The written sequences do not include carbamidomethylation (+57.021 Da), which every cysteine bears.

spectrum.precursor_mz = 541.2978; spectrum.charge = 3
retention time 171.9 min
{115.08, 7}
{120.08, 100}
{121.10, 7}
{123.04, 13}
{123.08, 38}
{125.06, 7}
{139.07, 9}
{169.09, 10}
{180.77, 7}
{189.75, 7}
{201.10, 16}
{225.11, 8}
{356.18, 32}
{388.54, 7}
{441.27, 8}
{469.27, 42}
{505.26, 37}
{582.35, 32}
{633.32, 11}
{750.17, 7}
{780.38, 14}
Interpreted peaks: 505.26 y4, 633.32 y5 +Q, 780.38 y6 +F, 356.18 b3 +[+26.0157]-ITD, 469.27 b4 +I, 582.35 b5 +I, 441.27 a4, 120.08 F immonium
Putative peptide: [+26.0157]-ITDIIIFFQAVCR [0.90]
Calculated monoisotopic mass: 1620.8698 Da
Explained intensity: 66%

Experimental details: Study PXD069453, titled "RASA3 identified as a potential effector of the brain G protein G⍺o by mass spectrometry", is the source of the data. The sample originates from Mus musculus. Conditions of this sample: material: whole brain lysate immunoprecipitate; treatment: anti-Gαo IP, GDP; dose: 100 µM nucleotide; extract: gel plug in-gel tryptic digest. The protein sample was treated with trypsin for digestion. Recorded with HCD fragmentation (instrument: Q Exactive Plus).